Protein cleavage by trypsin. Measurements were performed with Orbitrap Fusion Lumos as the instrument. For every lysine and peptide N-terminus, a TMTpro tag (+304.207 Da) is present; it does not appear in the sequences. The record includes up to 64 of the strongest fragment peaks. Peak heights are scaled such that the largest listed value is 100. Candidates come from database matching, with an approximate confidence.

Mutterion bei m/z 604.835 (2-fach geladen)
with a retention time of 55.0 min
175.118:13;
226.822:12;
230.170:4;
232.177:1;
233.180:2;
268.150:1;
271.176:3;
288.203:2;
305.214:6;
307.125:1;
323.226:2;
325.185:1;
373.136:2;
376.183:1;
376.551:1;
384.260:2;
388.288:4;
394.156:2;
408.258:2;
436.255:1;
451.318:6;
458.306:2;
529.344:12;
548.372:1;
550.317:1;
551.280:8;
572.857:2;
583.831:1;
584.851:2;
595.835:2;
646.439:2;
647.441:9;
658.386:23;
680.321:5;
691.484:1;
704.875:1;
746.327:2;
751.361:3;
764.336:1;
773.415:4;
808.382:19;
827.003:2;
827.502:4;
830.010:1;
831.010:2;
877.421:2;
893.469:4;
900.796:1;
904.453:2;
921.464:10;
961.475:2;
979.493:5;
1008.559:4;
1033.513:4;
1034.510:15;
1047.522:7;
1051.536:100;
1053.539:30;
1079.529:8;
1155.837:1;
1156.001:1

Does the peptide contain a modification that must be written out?
Yes. To be listed: deamidation on Q3.

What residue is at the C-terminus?
R = arginine.

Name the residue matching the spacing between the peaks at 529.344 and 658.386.
A gap of 129.042 fits glutamine (Q) with deamidation, residue mass 129.043.

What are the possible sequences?
MDQ(+0.98)AGIIR
ID confidence: secure, 99%
Next best: n/a

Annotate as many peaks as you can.
y1: 175.118
y2-NH3: 271.176
y2: 288.203
cleaved tag: 305.214
int(DQ(+0.98)AG): 373.136
y3-NH3: 384.260
a1: 408.258
b1: 436.255
y4: 458.306
y5: 529.344
b2: 551.280
y6: 658.386
b3: 680.321
b4: 751.361
y7: 773.415
b5: 808.382
a6: 893.469
b6: 921.464

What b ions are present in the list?
b1, b2, b3, b4, b5 and b6.

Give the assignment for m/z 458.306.
m/z 458.306, ion y4, the last 4 residues (GIIR), charge 1+.